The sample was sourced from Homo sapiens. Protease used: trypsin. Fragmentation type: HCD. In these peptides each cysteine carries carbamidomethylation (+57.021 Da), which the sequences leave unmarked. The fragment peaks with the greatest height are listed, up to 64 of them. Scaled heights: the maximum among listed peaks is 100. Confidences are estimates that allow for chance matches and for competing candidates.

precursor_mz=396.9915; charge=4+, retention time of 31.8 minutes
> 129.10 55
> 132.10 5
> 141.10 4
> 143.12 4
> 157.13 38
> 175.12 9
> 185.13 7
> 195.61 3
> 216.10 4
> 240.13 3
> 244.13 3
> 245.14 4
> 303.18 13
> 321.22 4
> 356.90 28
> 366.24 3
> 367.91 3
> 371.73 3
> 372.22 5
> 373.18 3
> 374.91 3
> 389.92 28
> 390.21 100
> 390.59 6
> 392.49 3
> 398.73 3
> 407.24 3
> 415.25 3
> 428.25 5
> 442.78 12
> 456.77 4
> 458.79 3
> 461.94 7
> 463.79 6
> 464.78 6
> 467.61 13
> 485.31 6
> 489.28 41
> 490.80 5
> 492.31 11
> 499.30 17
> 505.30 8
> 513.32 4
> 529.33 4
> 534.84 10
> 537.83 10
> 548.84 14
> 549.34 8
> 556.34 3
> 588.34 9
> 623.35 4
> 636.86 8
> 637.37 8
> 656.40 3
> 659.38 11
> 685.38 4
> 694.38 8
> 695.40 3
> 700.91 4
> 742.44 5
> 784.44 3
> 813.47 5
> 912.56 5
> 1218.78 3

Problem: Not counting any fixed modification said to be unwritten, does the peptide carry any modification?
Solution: Negative.

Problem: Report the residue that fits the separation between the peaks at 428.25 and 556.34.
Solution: The difference is 128.09, which corresponds to lysine (K), residue mass 128.09.

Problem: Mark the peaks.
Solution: 175.12 y1+ +R, 303.18 y2+ +Q, 390.21 y3+ +S, 195.61 y3++, 489.28 y4+ +V, 245.14 y4++, 588.34 y5+ +V, 659.38 y6+ +A, 636.86 y11++, 700.91 y12++ +K, 467.61 y12+++, 505.30 y13+++ +L, 185.13 b2+ +AL, 428.25 b4+ +KD, 556.34 b5+ +K, 463.79 b8++ +IEK, 499.30 b9++ +A, 548.84 b10++ +V, 373.18 y3-NH3+, 157.13 a2+, 392.49 prec-H2O++++, 216.10 internal-SQ, 244.13 internal-KD, 372.22 internal-KDK, 485.31 internal-LKDK, 637.37 y11++ isotope

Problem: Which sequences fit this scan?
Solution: ALKDKIEKAVVSQR
Certainty: secure, 99%

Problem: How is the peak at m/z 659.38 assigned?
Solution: m/z 659.38 represents y6+, namely the last 6 residues (AVVSQR), charge 1+.

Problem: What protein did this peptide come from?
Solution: Endoplasmin (HSP90B1, P14625), residues 626 to 639.